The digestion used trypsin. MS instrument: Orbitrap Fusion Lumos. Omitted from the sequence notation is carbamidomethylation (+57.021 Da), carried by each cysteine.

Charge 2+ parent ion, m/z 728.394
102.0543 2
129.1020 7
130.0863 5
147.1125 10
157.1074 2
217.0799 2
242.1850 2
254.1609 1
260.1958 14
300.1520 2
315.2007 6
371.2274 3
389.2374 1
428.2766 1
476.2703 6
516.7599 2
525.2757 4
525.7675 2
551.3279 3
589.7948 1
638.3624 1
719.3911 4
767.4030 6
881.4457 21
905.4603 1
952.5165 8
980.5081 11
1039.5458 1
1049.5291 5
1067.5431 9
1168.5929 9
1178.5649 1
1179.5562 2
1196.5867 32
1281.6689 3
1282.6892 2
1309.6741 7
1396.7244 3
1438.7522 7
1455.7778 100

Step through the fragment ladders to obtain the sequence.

The precursor at m/z 728.394 with charge 2+ has a neutral mass of 1454.773 Da.

Series: y; read from: C-terminus; start: water plus a proton (19.018):
y1 147.1125: +128.0947 = K
y2 260.1958: +113.0833 = L/I
y3 389.2374: +129.0416 = E
y4 476.2703: +87.0329 = S
y ion 905.4603: +429.1900 = an unread stretch
MH+ exceeds the last y ion by 550.32, corresponding to an unread stretch

The b series is read from the N-terminus and starts from a proton (1.007):
b2 254.1609: +253.1536 = a gap that may be P + R (this step gives no order)
b ion 551.3279: +297.1670 = an unread stretch
b ion 638.3624: +87.0345 = S
b ion 767.4030: +129.0406 = E
b ion 881.4457: +114.0427 = N
b ion 980.5081: +99.0624 = V
b ion 1067.5431: +87.0350 = S
b ion 1196.5867: +129.0436 = E
b ion 1309.6741: +113.0874 = L/I
From the final b ion to the full peptide (MH+, water subtracted): 128.10 = K

So far the sequence reads [253.1536][297.1670]SENVSELK, with masses in place of the unread parts. Each L may be isoleucine.

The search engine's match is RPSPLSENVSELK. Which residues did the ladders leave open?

253.1536: RP, 253.154 by calculation
297.1670: SPL, 297.169 by calculation
Its calculated mass is 1454.773 Da, and the precursor gives 1454.773.

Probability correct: 99%
Assigned peaks:
mz,ion
102.0543,immonium E
129.1020,y_1-H2O
130.0863,y_1-NH3
147.1125,y_1
217.0799,internal SE
242.1850,y_2-H2O
254.1609,b_2
260.1958,y_2
371.2274,y_3-H2O
389.2374,y_3
476.2703,y_4
525.2757,b_10-H2O 2+
525.7675,b_10-NH3 2+
551.3279,b_5
589.7948,b_11-H2O 2+
638.3624,b_6
719.3911,precursor-H2O 2+
767.4030,b_7
881.4457,b_8
905.4603,y_8
952.5165,a_9
980.5081,b_9
1039.5458,a_10
1049.5291,b_10-H2O
1067.5431,b_10
1168.5929,a_11
1179.5562,b_11-NH3
1196.5867,b_11
1281.6689,y_12-H2O
1309.6741,b_12
1455.7778,precursor